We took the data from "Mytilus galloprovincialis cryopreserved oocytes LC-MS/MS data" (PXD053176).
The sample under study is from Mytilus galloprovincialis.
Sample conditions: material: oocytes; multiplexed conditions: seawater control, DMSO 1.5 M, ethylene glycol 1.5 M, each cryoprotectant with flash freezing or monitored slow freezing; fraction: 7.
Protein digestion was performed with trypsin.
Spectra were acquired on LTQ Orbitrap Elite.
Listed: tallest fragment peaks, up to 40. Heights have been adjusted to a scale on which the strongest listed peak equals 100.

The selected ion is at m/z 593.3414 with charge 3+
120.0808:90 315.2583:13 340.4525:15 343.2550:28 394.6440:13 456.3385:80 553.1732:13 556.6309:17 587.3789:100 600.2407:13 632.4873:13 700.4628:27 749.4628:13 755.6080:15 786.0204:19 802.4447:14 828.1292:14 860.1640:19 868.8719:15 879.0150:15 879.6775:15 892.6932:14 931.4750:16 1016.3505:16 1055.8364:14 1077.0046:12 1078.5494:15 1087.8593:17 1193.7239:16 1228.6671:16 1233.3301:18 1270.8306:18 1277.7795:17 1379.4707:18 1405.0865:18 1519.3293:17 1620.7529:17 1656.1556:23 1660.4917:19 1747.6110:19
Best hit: (+229.16)-ILMIFEGTNEILR (prob. 99%)
Theoretical neutral mass: 1777.0011 Da; Share of listed intensity explained: 44%; Cleavages seen: 6 of 12; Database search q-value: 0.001; Organism: Mytilus galloprovincialis; Order taken from the database: G7-R13
Labelled peaks: immonium F 120.0808, a1 315.2583, b1 343.2550, b2 456.3385, b3 587.3789, b4 700.4628, y7 802.4447, y8 931.4750, y9 1078.5494